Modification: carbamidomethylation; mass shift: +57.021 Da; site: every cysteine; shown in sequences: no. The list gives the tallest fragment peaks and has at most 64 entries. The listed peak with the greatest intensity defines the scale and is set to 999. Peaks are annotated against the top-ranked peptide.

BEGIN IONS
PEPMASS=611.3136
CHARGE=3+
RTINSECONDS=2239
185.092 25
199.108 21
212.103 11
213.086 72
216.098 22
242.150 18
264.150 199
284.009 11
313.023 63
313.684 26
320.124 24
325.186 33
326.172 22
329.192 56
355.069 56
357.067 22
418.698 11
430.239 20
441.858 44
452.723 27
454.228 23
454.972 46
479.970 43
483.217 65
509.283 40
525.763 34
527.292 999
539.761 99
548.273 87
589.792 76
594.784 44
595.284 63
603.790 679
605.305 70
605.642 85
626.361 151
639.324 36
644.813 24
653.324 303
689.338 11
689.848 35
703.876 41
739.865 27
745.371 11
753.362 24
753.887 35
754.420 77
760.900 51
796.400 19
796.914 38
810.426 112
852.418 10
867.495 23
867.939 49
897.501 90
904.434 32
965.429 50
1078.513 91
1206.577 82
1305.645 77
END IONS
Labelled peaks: 185.092 (a2), 199.108 (int. PT), 213.086 (b2), 242.150 (int. LQ), 264.150 (y5(2+)), 313.684 (y6(2+)), 325.186 (int. QVP), 326.172 (b3), 329.192 (y3), 418.698 (b8(2+)), 430.239 (y4), 454.228 (b4), 483.217 (b9(2+)), 509.283 (y5-H2O), 527.292 (y5), 539.761 (b10(2+)), 594.784 (b11-H2O(2+)), 595.284 (b11-H2O(2+) isotope), 603.790 (b11(2+)), 605.305 (p-H2O(3+)), 605.642 (p-NH3(3+)), 626.361 (y6), 644.813 (b12-NH3(2+)), 653.324 (b12(2+)), 745.371 (y14-NH3(2+)), 753.887 (y14(2+)), 754.420 (y7), 810.426 (y15(2+)), 867.495 (y8), 867.939 (y16(2+)), 965.429 (b9), 1078.513 (b10), 1206.577 (b11), 1305.645 (b12)
Peptide matches:
1. PDLQASHSELQVPTPGR 99%
Modified residues: none | Mass error: -1.9 ppm | Share of listed intensity explained: 79% | Cleavages seen: 11 of 16 | Measured neutral mass: 1830.919 Da | Order taken from the database: A5-S8, P15-R17

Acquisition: The specimen is from Homo sapiens. The fragmentation method was HCD.